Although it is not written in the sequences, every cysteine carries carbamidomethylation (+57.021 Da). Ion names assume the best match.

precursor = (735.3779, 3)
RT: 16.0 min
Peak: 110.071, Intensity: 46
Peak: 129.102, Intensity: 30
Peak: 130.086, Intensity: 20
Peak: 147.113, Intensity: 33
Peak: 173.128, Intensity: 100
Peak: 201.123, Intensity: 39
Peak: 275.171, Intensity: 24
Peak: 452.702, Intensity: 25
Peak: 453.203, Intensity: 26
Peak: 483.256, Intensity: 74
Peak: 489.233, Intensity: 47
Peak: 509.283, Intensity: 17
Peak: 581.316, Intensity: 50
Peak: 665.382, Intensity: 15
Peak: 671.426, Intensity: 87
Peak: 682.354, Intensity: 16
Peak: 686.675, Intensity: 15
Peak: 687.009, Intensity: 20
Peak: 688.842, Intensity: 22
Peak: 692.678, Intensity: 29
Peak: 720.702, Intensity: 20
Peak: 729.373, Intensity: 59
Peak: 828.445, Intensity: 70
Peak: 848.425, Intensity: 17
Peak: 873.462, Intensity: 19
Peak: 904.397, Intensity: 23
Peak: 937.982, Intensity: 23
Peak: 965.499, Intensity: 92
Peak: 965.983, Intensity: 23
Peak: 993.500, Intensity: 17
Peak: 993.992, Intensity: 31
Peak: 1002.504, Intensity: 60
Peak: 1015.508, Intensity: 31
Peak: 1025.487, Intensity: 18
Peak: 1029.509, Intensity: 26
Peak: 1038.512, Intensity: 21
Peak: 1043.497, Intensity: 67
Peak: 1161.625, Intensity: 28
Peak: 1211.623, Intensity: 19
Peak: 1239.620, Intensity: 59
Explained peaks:
- 147.113: y(1)
- 275.171: y(3)
- 509.283: y(5)
- 665.382: y(6)
- 828.445: y(7)
- 965.499: y(8)
- 483.256: y(8)++
- 1161.625: y(10)
- 581.316: y(10)++
- 873.462: y(15)++
- 937.982: y(16)++
- 1002.504: y(17)++
- 201.123: b(2)
- 1043.497: b(9)
- 1239.620: b(11)
- 688.842: b(12)++
- 848.425: b(14)++
- 993.992: b(17)++
- 1029.509: b(18)++
- 129.102: y(1)-H2O
- 130.086: y(1)-NH3
- 993.500: y(17)-H2O++
- 1025.487: b(9)-H2O
- 173.128: a(2)
- 1015.508: a(9)
- 1211.623: a(11)
- 729.373: precursor-H2O+++
- 110.071: H immonium
Assignment: SLEEERTPTPVHYRPHGAK
How sure: 99%
Calculated mass: 2203.1134 Da | Error: -0.7 ppm | Share of listed intensity explained: 76% | Cleavages seen: 11 of 18 | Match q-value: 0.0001 | Protein: Large ribosomal subunit protein bL28m (MRPL28, Q13084) | Order not fixed by the main ion series: S1-L2, E5-T9, P10-V11, P15-H16

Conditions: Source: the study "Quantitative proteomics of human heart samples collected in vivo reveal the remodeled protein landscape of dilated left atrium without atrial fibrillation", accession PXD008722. Sampled organism(s): Homo sapiens. Conditions of this sample: material: right atrium biopsy; clinical group: mitral valve regurgitation; fraction: 3. Digestion was done with trypsin. The fragmentation method was HCD, and the measurements were made on Q Exactive.